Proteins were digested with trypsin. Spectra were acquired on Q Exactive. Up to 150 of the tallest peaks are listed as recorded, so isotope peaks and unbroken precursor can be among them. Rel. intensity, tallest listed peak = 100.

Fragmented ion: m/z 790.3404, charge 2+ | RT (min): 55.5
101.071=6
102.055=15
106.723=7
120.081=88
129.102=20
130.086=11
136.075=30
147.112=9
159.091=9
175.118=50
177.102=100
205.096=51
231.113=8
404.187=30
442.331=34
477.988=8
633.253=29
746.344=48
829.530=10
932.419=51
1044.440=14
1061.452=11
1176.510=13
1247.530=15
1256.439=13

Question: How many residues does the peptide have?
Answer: Its length is 13 residues.

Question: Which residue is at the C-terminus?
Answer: Arginine [R].

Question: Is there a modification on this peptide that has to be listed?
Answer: None.

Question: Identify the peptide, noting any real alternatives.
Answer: GFEANEWLNDNDR
Conf.: 99%

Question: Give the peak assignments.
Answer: immonium E = 102.055; immonium F = 120.081; immonium W = 159.091; y(1)+ = 175.118; a(2)+ = 177.102; b(2)+ = 205.096; y(3)+ = 404.187; y(5)+ = 633.253; y(6)+ = 746.344; y(7)+ = 932.419; b(9)-NH3+ = 1044.440; b(9)+ = 1061.452; b(10)+ = 1176.510

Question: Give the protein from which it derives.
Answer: Glutaconate CoA-transferase subunit B (HMPREF9195_01432, A0AA87TER8, Treponema medium), residues 89 to 101.

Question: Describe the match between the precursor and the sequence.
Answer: The m/z calculates to 790.3422, so the error is -2.3 ppm.

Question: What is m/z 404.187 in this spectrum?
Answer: The ion observed at m/z 404.187 is y(3)+. It represents the last 3 residues (NDR), charge 1+.